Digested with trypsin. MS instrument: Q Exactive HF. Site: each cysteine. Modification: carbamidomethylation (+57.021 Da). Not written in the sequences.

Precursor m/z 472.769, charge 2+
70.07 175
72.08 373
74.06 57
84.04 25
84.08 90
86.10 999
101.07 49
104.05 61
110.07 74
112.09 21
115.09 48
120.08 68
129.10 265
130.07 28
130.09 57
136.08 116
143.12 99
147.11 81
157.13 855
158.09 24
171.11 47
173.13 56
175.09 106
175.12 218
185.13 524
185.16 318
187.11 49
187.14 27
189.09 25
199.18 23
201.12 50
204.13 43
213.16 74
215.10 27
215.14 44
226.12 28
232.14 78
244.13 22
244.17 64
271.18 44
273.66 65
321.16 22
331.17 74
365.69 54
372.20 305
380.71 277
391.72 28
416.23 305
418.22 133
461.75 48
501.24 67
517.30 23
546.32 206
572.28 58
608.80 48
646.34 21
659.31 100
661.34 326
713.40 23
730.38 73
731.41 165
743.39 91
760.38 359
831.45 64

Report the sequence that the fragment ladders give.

The precursor at m/z 472.769 with charge 2+ has a neutral mass of 943.523 Da.

y-ion series, C-terminus onward, starting at 19.018 (water plus a proton):
y1 175.12: +156.10 = R
y2 232.14: +57.02 = G
y3 418.22: +186.08 = W
y4 546.32: +128.10 = K
y5 661.34: +115.02 = D
y7 831.45: +170.11 = a gap that may be A + V, or G + L/I (this step gives no order)
Between the last y ion and the whole peptide (MH+): 113.08 = L/I

For the b series, read from the N-terminus and start from a proton (1.007):
b2 185.13: +184.12 = a gap that may be A + L/I (this step gives no order)
b ion 713.40: +528.27 = unidentified residues
Last b ion to whole peptide (MH+, less water): 213.12 = a gap that may be G + R, or N + V (this step gives no order)

Between the cleavages of b 185.13 and y 831.45, by the precursor mass: 71.04 = A
Between the cleavages of b 185.13 and y 661.34, by the precursor mass: 99.07 = V

The peptide that matches is LAVDKWGR, with a calculated mass of 943.524 Da. The steps do not tell L from I, so the letters chosen there are not shown by the ladders.

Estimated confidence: almost certain
Annotation: 175.12 y(1) | 232.14 y(2) | 418.22 y(3) | 546.32 y(4) | 273.66 y(4)^2+ | 661.34 y(5) | 331.17 y(5)^2+ | 380.71 y(6)^2+ | 831.45 y(7) | 416.23 y(7)^2+ | 185.13 b(2) | 713.40 b(6) | 158.09 y(1)-NH3 | 743.39 y(6)-NH3 | 372.20 y(6)-NH3^2+ | 157.13 a(2) | 143.12 int. AV-CO | 171.11 int. AV | 187.11 int. VD-CO | 215.10 int. VD | 244.13 int. DK | 72.08 V immonium | 84.08 K-NH3 immonium | 86.10 L/I immonium | 112.09 R-NH3 immonium